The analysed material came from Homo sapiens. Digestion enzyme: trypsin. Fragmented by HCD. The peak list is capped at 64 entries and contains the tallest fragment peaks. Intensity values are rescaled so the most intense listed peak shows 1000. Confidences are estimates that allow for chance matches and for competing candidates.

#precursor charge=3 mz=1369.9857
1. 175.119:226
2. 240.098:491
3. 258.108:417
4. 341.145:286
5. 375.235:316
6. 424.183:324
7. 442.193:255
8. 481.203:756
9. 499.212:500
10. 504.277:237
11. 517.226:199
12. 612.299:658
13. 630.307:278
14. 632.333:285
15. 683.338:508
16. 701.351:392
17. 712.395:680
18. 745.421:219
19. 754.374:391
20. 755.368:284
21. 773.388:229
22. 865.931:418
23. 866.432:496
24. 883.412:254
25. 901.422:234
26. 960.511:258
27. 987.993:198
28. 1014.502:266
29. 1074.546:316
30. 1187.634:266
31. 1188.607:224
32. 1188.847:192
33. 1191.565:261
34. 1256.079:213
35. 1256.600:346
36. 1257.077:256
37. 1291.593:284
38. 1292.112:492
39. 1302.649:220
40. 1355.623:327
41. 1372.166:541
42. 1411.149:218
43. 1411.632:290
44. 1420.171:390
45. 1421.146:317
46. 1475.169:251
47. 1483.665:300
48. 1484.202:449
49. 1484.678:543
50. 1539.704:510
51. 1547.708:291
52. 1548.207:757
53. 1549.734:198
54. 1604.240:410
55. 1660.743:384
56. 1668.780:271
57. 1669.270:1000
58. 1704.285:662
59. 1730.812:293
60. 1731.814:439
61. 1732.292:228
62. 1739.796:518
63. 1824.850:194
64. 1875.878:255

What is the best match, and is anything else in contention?
EQTTGLAAELQQQQAEYEDLMGQKDDLNSQLQESLR
Confidence: confident, 99%

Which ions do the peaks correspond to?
{"175.12": "y1", "240.10": "b2-H2O", "258.11": "b2", "341.15": "b3-H2O", "375.24": "y3", "442.19": "b4-H2O", "499.21": "b5-H2O", "504.28": "y4", "517.23": "b5", "612.30": "b6-H2O", "630.31": "b6", "632.33": "y5", "683.34": "b7-H2O", "701.35": "b7", "745.42": "y6", "754.37": "b8-H2O", "755.37": "b8-NH3", "773.39": "y13^2", "865.93": "y15^2", "866.43": "y15^2+i", "883.41": "b9-H2O", "901.42": "b9", "960.51": "y8", "987.99": "y17^2", "1014.50": "b10", "1074.55": "y9", "1187.63": "y10", "1191.57": "y20^2", "1256.08": "y21^2", "1291.59": "y22^2", "1302.65": "y11", "1355.62": "y23^2", "1411.15": "y24-NH3^2", "1475.17": "y25-NH3^2", "1483.67": "y25^2", "1547.71": "y26^2", "1548.21": "y26^2+i", "1604.24": "y27^2", "1668.78": "y28^2", "1669.27": "y28^2+i", "1704.29": "y29^2", "1730.81": "y30-H2O^2", "1739.80": "y30^2", "1824.85": "y32^2"}

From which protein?
GRIP1-associated protein 1 (GRIPAP1, Q4V328), residues 361 to 396.